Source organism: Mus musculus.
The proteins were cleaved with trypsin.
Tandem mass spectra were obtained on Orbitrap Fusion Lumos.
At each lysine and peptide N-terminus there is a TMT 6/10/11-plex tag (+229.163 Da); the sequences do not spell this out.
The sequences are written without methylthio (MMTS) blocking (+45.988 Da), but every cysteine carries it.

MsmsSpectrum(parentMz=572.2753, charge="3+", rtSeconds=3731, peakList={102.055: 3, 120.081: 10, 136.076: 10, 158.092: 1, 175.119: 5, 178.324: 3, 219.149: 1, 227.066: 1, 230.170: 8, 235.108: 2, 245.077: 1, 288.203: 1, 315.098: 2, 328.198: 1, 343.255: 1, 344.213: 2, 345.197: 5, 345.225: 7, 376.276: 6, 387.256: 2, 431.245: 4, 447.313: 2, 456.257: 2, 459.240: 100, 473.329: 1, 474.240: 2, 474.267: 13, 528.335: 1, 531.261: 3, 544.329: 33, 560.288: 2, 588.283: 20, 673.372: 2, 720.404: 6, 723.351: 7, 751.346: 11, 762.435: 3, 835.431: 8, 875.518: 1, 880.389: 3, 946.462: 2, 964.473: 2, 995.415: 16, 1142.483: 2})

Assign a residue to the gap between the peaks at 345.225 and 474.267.
The gap is 129.042, which matches glutamate (E), residue mass 129.043.

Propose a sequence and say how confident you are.
DQ[Deamidated]GGYEDFVEGLR (confidence 0.99)

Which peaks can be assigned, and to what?
imm E = 102.055, imm F = 120.081, imm Y = 136.076, y1-17 = 158.092, y1 = 175.119, ED-18 internal = 227.066, cleaved tag = 230.170, ED internal = 245.077, y2 = 288.203, y3-17 = 328.198, b1 = 345.197, y3 = 345.225, y4-18 = 456.257, b2 = 474.240, y4 = 474.267, b3 = 531.261, a4 = 560.288, b4 = 588.283, y6 = 720.404, a5 = 723.351, b5 = 751.346, y7 = 835.431, b6 = 880.389, y8-18 = 946.462, y8 = 964.473, b7 = 995.415, b8 = 1142.483

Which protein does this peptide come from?
Myosin light chain 1/3, skeletal muscle isoform (Myl1, P05977), residues 119 to 131.

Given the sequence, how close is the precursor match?
Theoretical m/z = 572.2756, thus error = -0.5 ppm.